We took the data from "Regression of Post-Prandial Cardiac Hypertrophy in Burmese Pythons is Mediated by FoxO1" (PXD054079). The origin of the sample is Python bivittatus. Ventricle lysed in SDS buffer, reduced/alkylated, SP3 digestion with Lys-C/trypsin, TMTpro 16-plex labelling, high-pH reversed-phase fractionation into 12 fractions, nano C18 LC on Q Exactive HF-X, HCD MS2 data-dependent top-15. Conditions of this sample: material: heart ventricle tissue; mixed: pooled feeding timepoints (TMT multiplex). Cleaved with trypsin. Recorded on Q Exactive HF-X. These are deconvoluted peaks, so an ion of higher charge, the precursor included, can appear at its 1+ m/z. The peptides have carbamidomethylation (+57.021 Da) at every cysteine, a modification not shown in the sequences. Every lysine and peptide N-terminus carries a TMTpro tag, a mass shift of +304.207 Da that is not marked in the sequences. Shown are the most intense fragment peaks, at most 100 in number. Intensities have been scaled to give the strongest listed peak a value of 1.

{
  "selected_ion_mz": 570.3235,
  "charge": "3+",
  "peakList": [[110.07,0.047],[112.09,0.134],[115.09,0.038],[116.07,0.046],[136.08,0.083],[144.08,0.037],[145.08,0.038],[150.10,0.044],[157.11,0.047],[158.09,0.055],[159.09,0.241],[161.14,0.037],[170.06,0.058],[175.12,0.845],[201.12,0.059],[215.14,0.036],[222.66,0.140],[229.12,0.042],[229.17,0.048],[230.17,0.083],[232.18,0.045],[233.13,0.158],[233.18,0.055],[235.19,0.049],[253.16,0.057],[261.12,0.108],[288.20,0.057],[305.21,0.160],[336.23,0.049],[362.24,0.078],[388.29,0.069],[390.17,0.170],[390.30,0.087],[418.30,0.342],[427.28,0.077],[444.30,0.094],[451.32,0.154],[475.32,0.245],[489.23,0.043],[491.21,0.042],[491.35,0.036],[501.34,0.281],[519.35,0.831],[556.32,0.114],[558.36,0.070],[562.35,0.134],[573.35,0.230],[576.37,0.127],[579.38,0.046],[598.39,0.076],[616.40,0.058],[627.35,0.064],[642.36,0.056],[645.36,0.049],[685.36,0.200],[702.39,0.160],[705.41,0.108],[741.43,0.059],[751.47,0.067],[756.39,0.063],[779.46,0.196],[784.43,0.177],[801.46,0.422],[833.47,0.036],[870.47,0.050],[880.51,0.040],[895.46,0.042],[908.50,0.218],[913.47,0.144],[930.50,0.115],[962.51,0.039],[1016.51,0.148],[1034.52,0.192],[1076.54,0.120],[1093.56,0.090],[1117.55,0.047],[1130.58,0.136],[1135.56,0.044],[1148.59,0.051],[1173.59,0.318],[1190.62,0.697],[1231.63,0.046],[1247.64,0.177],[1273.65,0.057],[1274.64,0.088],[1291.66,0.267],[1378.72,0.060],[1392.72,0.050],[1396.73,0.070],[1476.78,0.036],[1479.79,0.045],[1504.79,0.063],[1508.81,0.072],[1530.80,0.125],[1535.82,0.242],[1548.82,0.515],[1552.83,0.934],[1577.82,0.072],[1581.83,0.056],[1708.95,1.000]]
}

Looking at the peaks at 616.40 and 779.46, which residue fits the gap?
They sit 163.06 apart, and that matches tyrosine (Y) (residue mass 163.06).

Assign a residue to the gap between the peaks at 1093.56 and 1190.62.
The observed gap, 97.06, agrees with the residue mass of proline (P), 97.05.

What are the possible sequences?
LTPYEVEELRR
Confidence: almost certain, 99%

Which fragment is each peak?
112.09 → immonium R-NH3
136.08 → immonium Y
157.11 → y1-H2O
158.09 → y1-NH3
175.12 → y1
201.12 → int(EV-CO)
222.66 → y3++
229.12 → int(EV)
233.13 → int(PY-CO)
261.12 → int(PY)
305.21 → whole tag
390.17 → int(PYE)
390.30 → a1
418.30 → b1
427.28 → y3-NH3
444.30 → y3
489.23 → int(PYEV)
491.21 → int(TPYE)
491.35 → a2
501.34 → b2-H2O
519.35 → b2
556.32 → y4-NH3
573.35 → y4
598.39 → b3-H2O
616.40 → b3
685.36 → y5-NH3
702.39 → y5
751.47 → a4
779.46 → b4
784.43 → y6-NH3
801.46 → y6
880.51 → a5
908.50 → b5
913.47 → y7-NH3
930.50 → y7
1076.54 → y8-NH3
1093.56 → y8
1173.59 → y9-NH3
1190.62 → y9
1273.65 → y10-H2O
1274.64 → y10-NH3
1291.66 → y10
1708.95 → prec

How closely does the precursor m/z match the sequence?
The expected m/z is 570.3233, making the error +0.4 ppm.